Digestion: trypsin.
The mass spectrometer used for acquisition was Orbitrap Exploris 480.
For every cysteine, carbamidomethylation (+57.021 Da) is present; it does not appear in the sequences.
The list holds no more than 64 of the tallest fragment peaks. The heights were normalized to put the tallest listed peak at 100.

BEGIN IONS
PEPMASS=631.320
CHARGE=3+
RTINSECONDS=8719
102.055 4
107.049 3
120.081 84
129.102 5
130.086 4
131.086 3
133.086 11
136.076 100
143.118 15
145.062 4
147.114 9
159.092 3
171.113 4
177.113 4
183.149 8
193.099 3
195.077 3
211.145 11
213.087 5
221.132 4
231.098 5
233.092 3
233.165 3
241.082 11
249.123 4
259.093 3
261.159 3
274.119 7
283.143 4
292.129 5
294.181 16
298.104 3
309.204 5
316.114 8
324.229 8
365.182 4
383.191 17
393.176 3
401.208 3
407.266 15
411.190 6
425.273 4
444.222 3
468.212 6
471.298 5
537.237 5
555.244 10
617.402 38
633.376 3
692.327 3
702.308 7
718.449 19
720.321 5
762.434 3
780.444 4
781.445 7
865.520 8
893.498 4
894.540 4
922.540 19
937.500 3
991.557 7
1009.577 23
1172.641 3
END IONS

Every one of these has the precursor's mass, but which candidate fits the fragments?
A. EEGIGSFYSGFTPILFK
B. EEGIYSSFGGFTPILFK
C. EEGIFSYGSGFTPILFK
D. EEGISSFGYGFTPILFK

The answer is EEGIGSFYSGFTPILFK, option A. Looking at matched b and y ions, we get 13 for A, 10 for B, 11 for C and 10 for D.

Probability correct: 99%
Annotated peaks: 102.055 (a1) | 120.081 (F immonium) | 129.102 (y1-H2O) | 130.086 (y1-NH3) | 136.076 (Y immonium) | 143.118 (int(GI-CO)) | 145.062 (int(GS)) | 147.114 (y1) | 171.113 (int(GI)) | 183.149 (int(PI-CO)) | 211.145 (int(PI)) | 231.098 (a2) | 233.165 (int(LF-CO)) | 241.082 (b2-H2O) | 249.123 (int(FT)) | 259.093 (b2) | 261.159 (int(LF)) | 274.119 (int(GSF-H2O)) | 292.129 (int(GSF)) | 294.181 (y2) | 298.104 (b3-H2O) | 309.204 (y5^2) | 316.114 (b3) | 324.229 (int(PIL)) | 393.176 (int(SGFT)) | 407.266 (y3) | 411.190 (b4-H2O) | 425.273 (int(TPIL)) | 468.212 (b5-H2O) | 471.298 (int(PILF)) | 555.244 (b6-H2O) | 617.402 (y5) | 692.327 (a7) | 702.308 (b7-H2O) | 718.449 (y6) | 720.321 (b7) | 865.520 (y7) | 922.540 (y8) | 991.557 (y9-H2O) | 1009.577 (y9) | 1172.641 (y10)